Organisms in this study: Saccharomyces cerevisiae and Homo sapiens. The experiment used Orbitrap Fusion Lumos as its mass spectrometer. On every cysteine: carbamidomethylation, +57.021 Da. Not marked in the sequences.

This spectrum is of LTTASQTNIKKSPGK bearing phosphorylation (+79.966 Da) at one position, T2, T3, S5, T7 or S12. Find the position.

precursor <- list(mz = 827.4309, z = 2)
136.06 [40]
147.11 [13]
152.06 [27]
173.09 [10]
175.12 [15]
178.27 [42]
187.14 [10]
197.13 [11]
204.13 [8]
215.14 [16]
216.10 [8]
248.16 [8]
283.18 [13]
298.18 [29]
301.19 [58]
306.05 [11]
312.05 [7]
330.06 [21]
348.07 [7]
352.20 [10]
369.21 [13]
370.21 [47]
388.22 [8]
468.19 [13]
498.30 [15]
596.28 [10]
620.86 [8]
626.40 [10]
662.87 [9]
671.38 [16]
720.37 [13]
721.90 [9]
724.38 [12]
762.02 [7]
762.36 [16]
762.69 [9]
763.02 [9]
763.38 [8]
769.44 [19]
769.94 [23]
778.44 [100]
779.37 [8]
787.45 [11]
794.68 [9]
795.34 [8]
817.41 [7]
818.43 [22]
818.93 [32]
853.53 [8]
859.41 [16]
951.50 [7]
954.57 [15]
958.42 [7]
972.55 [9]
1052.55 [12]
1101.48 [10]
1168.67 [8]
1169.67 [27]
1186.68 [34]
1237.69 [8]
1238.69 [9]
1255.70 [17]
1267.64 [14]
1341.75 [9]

Answer: S12 (LTTASQTNIKKS[+79.9663]PGK). The assignment to S12 agrees with y4 at 468.19, y6 at 724.38 and b11 at 1186.68, while the assignment to T7 does not. Putting the modification on S12 matches y4 at 468.19, y9 at 1052.55 and b11 at 1186.68; putting it on S5 does not. For y4 at 468.19, b11 at 1186.68 and y11 at 1267.64, S12 gives a match and placement on T3 gives none.

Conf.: very strong
Ions assigned: y1 = 147.11, y2 = 204.13, y3 = 301.19, y4 = 468.19, y5 = 596.28, y6 = 724.38, y8 = 951.50, y9 = 1052.55, y11 = 1267.64, y13^2+ = 720.37, b2 = 215.14, b8 = 817.41, b11 = 1186.68, y3-18 = 283.18, y4-98 = 370.21, y5-98 = 498.30, y6-98 = 626.40, y8-98 = 853.53, y9-98 = 954.57, y12-98^2+ = 620.86, y13-98 = 1341.75, y13-98^2+ = 671.38, y14-98^2+ = 721.90, b2-18 = 197.13, b3-18 = 298.18, b4-18 = 369.21, b11-18 = 1168.67, b12-98 = 1255.70, a2 = 187.14, parent-98^2+ = 778.44, parent-18^2+ = 818.43, internal-TA = 173.09, internal-SQ = 216.10, parent-18^2+ 13C = 818.93